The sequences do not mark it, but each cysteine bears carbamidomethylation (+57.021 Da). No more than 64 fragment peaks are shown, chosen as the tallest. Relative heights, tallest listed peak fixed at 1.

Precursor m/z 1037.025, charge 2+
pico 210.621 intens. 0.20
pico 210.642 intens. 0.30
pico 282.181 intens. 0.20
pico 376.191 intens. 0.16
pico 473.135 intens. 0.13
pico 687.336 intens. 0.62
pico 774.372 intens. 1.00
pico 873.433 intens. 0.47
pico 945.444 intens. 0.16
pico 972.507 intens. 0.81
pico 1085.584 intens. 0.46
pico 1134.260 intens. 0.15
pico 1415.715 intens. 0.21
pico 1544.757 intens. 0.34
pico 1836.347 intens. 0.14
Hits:
1. VTVTQEDNTIVVSPVDNSR (prob. 90%)
Modifications: none | Molecular formula: C86H145N25O34 | Share of listed intensity explained: 80% | Backbone bonds with an ion: 8 of 18 | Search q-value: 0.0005 | Protein: Large ribosomal subunit protein uL6 (rplF, B1XJJ3) | Residues whose order the peaks leave open: V1-Q5, D7-T9, P14-D16, N17-R19
Peaks accounted for:
y7 774.372
y9 972.507
y6 687.336
y8 873.433
y10 1085.584
y14 1544.757
y13 1415.715
b3-H2O 282.181
y3 376.191

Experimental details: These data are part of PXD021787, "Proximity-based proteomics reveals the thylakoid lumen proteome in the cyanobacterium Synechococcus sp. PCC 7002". The study covers Synechococcus sp. and Picosynechococcus sp. PCC 7002. Recorded for this sample: strain: PCC 7002; material: cells; medium: A+ medium, 37 °C, continuous light; treatment: biotin-phenol 2.5 mM 30 min then H2O2 10 mM 1 min (APEX2 labelling); extract: streptavidin enrichment of biotinylated proteins, on-bead trypsin digest. Protease: trypsin. Instrument | Q Exactive HF-X. Multiply charged fragments may be listed at their singly charged m/z, since the data were charge-deconvoluted.